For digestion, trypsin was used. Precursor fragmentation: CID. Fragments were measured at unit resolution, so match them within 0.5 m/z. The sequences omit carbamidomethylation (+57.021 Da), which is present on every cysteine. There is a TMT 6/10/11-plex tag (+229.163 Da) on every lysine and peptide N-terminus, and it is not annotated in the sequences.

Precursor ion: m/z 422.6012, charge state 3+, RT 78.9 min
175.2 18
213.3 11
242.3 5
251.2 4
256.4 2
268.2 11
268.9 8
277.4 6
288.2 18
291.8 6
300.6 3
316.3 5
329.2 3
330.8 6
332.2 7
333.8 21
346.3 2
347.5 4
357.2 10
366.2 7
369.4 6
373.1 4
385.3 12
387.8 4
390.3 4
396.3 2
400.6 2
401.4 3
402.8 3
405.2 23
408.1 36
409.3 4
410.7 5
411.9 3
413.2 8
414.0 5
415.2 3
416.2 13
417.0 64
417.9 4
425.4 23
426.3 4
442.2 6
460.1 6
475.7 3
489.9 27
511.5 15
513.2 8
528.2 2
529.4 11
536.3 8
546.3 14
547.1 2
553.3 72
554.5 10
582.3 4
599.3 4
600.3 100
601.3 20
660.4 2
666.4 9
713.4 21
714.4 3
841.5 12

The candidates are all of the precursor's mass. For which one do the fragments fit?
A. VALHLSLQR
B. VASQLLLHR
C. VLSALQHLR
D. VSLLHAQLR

Final answer: C, VLSALQHLR. Counting the matched b and y ions gives 7 for A, 8 for B, 18 for C and 10 for D.

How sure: 99%
Fragment assignments: y1 = 175.2, y3++ = 213.3, y2 = 288.2, b1 = 329.2, y5++ = 333.8, b5++ = 357.2, y6++ = 369.4, precursor-H2O+++ = 417.0, y3 = 425.4, y3 13C = 426.3, b7++ = 489.9, b3 = 529.4, y4-NH3 = 536.3, b8++ = 546.3, y4 = 553.3, y4 13C = 554.5, b4 = 600.3, b4 13C = 601.3, y5 = 666.4, b5 = 713.4, b5 13C = 714.4, b6 = 841.5